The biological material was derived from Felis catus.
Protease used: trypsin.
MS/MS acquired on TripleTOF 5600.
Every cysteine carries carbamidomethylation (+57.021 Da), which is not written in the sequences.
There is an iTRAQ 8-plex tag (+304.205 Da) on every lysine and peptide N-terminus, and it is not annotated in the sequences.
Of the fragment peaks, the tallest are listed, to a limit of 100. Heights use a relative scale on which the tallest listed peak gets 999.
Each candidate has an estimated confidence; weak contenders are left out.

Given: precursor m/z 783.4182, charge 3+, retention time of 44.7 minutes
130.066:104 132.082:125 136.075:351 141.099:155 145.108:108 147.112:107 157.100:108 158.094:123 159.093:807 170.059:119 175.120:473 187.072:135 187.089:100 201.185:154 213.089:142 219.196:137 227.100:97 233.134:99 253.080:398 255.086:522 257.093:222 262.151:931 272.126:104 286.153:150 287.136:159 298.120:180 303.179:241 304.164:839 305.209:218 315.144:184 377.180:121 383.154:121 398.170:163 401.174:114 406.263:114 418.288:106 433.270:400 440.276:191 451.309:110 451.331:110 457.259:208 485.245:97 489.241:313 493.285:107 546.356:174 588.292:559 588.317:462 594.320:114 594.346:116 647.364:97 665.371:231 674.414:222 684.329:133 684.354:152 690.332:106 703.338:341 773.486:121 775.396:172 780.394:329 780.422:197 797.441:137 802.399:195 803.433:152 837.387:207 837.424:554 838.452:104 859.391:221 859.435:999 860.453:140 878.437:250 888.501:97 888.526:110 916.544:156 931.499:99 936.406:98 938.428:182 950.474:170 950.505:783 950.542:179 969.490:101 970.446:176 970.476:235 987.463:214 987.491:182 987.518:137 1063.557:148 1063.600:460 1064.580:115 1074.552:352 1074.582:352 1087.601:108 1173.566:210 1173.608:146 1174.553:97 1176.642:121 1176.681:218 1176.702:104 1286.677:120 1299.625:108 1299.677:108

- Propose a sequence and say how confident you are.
  QLQVDGELVALPYQLDSR
Estimated confidence: good
Alternative assignments: none

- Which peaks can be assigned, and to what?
  175.120 y1 | 262.151 y2 | 377.180 y3 | 878.437 y7 | 433.270 b1 | 546.356 b2 | 674.414 b3 | 773.486 b4 | 888.501 b5 | 1074.582 b7 | 158.094 y1-NH3 | 136.075 imm(Y)
Further peaks fit a co-eluting peptide: TSTANGLLLWQGVDVGEAGR (3+, m/z 783.42): 303.179 y3 | 489.241 y5 | 703.338 y7 | 987.491 y10 | 1173.566 y11